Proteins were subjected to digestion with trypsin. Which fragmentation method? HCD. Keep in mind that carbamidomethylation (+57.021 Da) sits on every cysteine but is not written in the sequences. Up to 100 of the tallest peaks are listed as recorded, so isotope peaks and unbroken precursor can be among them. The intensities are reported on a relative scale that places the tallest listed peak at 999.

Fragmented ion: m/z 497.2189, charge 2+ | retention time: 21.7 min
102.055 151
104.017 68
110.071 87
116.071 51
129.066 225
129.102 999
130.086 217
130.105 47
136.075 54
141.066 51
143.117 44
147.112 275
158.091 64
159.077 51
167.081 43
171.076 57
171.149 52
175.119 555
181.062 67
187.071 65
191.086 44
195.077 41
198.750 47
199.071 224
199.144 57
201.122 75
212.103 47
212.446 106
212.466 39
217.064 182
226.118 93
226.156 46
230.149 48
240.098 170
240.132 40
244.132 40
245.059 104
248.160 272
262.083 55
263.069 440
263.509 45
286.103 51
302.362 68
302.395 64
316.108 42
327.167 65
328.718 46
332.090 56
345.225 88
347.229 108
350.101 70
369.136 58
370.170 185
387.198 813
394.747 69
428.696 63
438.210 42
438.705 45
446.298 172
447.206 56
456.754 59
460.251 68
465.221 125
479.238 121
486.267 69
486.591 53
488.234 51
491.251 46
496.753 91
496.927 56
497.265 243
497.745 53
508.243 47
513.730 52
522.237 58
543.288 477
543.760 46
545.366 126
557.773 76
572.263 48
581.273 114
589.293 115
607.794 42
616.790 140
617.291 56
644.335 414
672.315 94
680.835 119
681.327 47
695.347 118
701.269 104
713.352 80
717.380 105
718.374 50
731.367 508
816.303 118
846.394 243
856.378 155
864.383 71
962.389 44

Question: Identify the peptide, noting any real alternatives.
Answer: M[Oxidation]DSTGVPDR
Probability correct: 99%

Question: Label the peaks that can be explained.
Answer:
158.091  y1-NH3
175.119  y1
199.071  b2-CH4SO
245.059  b2-H2O
263.069  b2
286.103  b3-CH4SO
332.090  b3-H2O
350.101  b3
370.170  y3-NH3
387.198  y3
465.221  parent-CH4SO(2+)
486.267  y4
543.288  y5
644.335  y6
713.352  y7-H2O
731.367  y7
846.394  y8

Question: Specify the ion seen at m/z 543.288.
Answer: The ion y5 accounts for m/z 543.288: the last 5 residues (GVPDR), charge 1+.

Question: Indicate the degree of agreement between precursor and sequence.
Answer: Since the calculated m/z is 497.2189, the error works out to -0.1 ppm.

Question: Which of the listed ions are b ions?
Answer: b2 and b3.